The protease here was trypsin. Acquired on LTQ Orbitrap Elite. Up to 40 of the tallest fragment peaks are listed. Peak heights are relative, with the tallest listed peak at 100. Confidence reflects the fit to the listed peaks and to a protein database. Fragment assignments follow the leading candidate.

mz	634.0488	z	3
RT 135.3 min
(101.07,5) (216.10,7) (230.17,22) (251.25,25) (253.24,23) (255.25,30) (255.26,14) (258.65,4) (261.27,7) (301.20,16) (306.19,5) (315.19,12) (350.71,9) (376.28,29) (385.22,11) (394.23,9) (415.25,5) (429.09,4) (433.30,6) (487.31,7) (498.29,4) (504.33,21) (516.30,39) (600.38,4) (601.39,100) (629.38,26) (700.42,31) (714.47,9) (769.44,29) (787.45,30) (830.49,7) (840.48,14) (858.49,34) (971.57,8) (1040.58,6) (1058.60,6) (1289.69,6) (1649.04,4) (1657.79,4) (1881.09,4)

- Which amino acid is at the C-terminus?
  Lysine, K.

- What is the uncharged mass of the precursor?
  Using (m/z − 1.00728) × 3, the mass is 1899.125 Da.

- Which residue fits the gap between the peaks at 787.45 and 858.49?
  With a residue mass of 71.04, alanine (A) matches the gap of 71.04.

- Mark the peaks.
  101.07 = immonium Q, 216.10 = int(NT), 230.17 = whole tag, 301.20 = y3++, 376.28 = y1, 415.25 = b2, 487.31 = y2-NH3, 498.29 = b3-H2O, 504.33 = y2, 516.30 = b3, 601.39 = y3, 629.38 = b4, 700.42 = b5, 714.47 = y4, 769.44 = b6-H2O, 787.45 = b6, 830.49 = a7, 840.48 = b7-H2O, 858.49 = b7, 971.57 = b8, 1040.58 = b9-H2O, 1058.60 = b9

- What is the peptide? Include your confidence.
  [TMT6plex]-ANTIASALSQIPQK[TMT6plex] 0.99